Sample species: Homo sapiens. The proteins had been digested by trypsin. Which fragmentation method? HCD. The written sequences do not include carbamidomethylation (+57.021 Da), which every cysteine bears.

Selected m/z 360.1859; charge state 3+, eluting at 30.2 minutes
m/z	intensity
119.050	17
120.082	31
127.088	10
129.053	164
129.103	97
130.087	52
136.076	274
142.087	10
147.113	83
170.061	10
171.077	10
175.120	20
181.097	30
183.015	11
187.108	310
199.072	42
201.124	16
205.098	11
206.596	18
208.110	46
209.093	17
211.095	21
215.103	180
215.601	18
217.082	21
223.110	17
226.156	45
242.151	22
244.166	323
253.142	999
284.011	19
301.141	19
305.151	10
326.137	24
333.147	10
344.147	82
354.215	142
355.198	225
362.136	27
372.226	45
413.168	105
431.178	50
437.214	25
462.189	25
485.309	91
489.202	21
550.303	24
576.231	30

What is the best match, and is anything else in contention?
1. DVESYLQPK (confidence 0.99)

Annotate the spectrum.
147.113  y(1)
244.166  y(2)
372.226  y(3)
485.309  y(4)
215.103  b(2)
344.147  b(3)
431.178  b(4)
129.103  y(1)-H2O
130.087  y(1)-NH3
226.156  y(2)-H2O
354.215  y(3)-H2O
355.198  y(3)-NH3
326.137  b(3)-H2O
413.168  b(4)-H2O
576.231  b(5)-H2O
187.108  a(2)
199.072  int ES-H2O
217.082  int ES
242.151  int LQ
136.076  Y immonium